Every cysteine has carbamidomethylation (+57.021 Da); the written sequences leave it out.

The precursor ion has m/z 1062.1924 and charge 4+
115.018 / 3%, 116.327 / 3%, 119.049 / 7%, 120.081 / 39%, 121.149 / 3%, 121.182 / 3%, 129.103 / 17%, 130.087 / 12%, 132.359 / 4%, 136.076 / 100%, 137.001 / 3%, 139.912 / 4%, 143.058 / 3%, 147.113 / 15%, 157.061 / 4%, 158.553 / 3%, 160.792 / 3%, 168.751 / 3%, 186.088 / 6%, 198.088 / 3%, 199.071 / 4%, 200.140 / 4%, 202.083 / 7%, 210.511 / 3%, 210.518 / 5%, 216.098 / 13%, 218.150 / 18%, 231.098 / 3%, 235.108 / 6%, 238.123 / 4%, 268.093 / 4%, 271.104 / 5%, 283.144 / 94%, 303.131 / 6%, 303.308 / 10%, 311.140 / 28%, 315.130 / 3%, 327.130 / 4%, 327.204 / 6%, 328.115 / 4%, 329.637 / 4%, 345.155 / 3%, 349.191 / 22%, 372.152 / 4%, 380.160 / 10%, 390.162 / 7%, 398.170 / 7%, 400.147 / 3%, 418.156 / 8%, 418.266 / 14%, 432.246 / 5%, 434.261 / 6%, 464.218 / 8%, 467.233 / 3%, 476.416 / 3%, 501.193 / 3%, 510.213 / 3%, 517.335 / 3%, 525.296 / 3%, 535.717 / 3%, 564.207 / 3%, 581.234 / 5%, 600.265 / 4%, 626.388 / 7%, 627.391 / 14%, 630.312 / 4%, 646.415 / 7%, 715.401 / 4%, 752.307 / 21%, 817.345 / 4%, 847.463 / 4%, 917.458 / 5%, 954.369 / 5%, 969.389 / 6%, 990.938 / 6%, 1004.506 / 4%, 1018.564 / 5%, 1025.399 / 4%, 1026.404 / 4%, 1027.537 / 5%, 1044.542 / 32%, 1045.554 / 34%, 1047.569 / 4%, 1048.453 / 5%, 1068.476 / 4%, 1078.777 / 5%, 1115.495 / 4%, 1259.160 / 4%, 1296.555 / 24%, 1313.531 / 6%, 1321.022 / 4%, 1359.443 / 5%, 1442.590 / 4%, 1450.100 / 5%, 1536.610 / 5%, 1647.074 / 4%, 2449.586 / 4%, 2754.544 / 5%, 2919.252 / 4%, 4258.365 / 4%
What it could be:
#1 YFSSNTEGQCGTCTNSQIDDCRRPDGTIASDCQDMAK (prob. 0.90)
Modifications: only the fixed ones; Molecular formula: C166H261N53O68S5; Theoretical neutral mass: 4244.7198 Da; Precursor mass error: +4.9 ppm; Cleavages seen: 12 of 36; From protein: Mucin-2 (Muc5b, E9Q5I3); Protein positions: 4258-4294; Protein's organism: Mus musculus; Neutral mass: 4244.740 Da; Order not shown by the fragments: Y1-F2, S4-D19, C21-D25, G26-I28, S30-D31, C32-Q33
Fragment annotation:
120.081 F immonium
129.103 y1-H2O
130.087 y1-NH3
136.076 Y immonium
147.113 y1
186.088 internal GQ
198.088 internal NT-H2O
200.140 y2-H2O
202.083 internal SN
216.098 internal NT
218.150 y2
231.098 internal TE
235.108 internal FS
283.144 a2
303.131 internal SNT
311.140 b2
315.130 internal EGQ
349.191 y3
380.160 b3-H2O
390.162 internal SSNT
398.170 b3
464.218 y4
581.234 b5-H2O
752.307 y6
954.369 y8
990.938 y17++
1025.399 y9
1026.404 y9 M+1
1048.453 y18++
1296.555 y12

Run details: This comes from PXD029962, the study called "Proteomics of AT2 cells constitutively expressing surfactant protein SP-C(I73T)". The sample is from Mus musculus. Experimental condition: strain: C57BL/6J; material: isolated lung alveolar type 2 cells; genotype: wild type (WT/CreERT). Proteins were proteolysed with trypsin. The instrument in this experiment was Q Exactive HF; ions were fragmented by HCD.